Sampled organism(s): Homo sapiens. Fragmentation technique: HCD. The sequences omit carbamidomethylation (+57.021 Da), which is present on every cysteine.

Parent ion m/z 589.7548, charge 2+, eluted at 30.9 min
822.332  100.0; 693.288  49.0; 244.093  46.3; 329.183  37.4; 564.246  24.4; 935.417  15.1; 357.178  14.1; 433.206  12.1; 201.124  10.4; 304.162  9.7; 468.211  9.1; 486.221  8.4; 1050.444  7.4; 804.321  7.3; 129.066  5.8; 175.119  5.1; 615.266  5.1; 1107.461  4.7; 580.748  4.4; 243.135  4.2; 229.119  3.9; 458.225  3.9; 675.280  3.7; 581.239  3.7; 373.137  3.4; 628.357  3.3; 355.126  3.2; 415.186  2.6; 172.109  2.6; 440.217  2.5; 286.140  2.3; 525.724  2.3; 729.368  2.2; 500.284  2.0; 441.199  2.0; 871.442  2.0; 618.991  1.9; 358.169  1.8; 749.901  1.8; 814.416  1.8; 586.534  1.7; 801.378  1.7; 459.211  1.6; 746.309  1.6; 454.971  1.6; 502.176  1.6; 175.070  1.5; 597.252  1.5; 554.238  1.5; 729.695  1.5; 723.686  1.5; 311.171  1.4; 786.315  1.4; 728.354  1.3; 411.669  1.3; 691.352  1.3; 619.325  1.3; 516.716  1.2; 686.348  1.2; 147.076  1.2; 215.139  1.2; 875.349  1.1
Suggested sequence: AGDIEEMEER
Chance of being right: 99%
Modifications: none | Theoretical neutral mass: 1177.4921 Da | Explained intensity: 89% | Backbone bonds with an ion: 9 of 9 | Species: Homo sapiens
Peak annotations:
129.066	b2
175.119	y1
201.124	int(DI-CO)
215.139	int(IE-CO)
229.119	int(DI)
243.135	int(IE)
244.093	b3
286.140	int(GDI)
304.162	y2
329.183	a4
357.178	b4
411.669	y6^2
415.186	int(GDIE)
433.206	y3
458.225	a5
459.211	y7-H2O^2
468.211	y7^2
486.221	b5
516.716	y8-H2O^2
525.724	y8^2
554.238	y9^2
564.246	y4
580.748	precursor-H2O^2
581.239	precursor-NH3^2
597.252	b6-H2O
615.266	b6
675.280	y5-H2O
693.288	y5
746.309	b7
804.321	y6-H2O
822.332	y6
875.349	b8
935.417	y7
1050.444	y8
1107.461	y9